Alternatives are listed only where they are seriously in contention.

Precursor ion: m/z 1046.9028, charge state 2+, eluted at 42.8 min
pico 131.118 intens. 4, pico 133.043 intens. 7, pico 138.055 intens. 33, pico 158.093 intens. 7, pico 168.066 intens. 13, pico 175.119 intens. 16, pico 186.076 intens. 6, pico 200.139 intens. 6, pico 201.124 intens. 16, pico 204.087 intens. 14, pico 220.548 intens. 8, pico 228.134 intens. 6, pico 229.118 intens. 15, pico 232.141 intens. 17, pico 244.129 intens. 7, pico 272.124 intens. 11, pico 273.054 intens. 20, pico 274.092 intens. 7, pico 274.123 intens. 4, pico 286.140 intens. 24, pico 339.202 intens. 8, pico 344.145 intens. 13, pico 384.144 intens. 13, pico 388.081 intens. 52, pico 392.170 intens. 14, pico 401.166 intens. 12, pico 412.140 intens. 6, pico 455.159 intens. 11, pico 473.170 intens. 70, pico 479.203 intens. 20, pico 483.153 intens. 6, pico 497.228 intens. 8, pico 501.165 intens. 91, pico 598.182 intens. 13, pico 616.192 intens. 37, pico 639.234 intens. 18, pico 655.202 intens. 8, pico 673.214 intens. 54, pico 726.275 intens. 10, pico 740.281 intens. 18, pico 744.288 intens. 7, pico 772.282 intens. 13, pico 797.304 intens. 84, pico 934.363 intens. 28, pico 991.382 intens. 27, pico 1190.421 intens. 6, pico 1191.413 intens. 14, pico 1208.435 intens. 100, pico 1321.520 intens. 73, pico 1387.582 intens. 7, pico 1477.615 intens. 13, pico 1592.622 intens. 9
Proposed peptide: C[Pyro-carbamidomethyl]EDLDGVIC[Carbamidomethyl]GGHGTC[Carbamidomethyl]SC[Carbamidomethyl]GR [favoured, 75%]
Fragment annotation:
| m/z | ion |
|---|---|
| 1208.44 | y11 |
| 501.17 | b4 |
| 797.30 | y7 |
| 1321.52 | y12 |
| 473.17 | a4 |
| 673.21 | b6 |
| 388.08 | b3 |
| 616.19 | b5 |
| 934.36 | y8 |
| 991.38 | y9 |
| 286.14 | LDG internal |
| 273.05 | b2 |
| 479.20 | y4 |
| 639.23 | y5 |
| 740.28 | y6 |
| 232.14 | y2 |
| 175.12 | y1 |
| 201.12 | DL-CO internal |
| 229.12 | DL internal |
| 1191.41 | y11-NH3 |
| 392.17 | y3 |
| 772.28 | b7 |
| 598.18 | b5-H2O |
| 1477.62 | y14 |
| 344.15 | DLD internal |
| 401.17 | DLDG internal |
| 272.12 | DGV internal |
| 1592.62 | y15 |
| 655.20 | b6-H2O |
| 744.29 | a7 |
| 158.09 | y1-NH3 |
| 133.04 | C(cam) immonium |
| 1190.42 | y11-H2O |
| 412.14 | C[Carbamidomethyl]GGH internal |
| 483.15 | b4-H2O |
| 274.12 | IC[Carbamidomethyl] internal |

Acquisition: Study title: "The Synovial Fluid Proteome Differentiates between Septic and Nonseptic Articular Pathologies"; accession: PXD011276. The sample was taken from Equus caballus. The sample: material: synovial fluid; health: healthy; collection: post mortem, abattoir; extract: ProteoMiner low-abundance protein enrichment, on-bead tryptic digest. enzyme=trypsin. Spectra were acquired on Q Exactive.